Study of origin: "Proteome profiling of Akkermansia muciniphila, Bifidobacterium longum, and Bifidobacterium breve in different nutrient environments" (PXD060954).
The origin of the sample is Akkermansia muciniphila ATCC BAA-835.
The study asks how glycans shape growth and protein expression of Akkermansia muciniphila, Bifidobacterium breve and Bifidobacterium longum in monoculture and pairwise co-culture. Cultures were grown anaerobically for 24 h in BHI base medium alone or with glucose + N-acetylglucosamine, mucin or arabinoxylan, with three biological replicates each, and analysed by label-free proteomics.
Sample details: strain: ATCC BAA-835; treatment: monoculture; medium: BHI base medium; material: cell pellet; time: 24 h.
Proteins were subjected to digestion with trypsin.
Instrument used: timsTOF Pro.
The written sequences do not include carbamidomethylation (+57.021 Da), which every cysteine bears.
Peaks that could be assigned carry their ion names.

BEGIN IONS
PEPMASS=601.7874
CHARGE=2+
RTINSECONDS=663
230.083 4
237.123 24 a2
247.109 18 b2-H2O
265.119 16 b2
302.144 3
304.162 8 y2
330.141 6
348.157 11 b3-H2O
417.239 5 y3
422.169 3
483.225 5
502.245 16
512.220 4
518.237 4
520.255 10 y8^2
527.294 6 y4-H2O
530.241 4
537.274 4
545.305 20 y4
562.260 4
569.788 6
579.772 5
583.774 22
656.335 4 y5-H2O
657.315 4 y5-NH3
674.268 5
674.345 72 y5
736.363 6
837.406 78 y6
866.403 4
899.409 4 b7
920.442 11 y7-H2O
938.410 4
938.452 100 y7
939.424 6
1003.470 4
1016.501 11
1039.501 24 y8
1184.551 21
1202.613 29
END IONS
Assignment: YTTYEQIER (very strong)
Mods: none; Theoretical neutral mass: 1201.5615 Da; Precursor mass error: -1.1 ppm; Share of listed intensity explained: 70%; Bond coverage: 7 of 8; Protein match: Transcriptional repressor NrdR (nrdR, B2UQD6); Order not fixed by the main ion series: E8-R9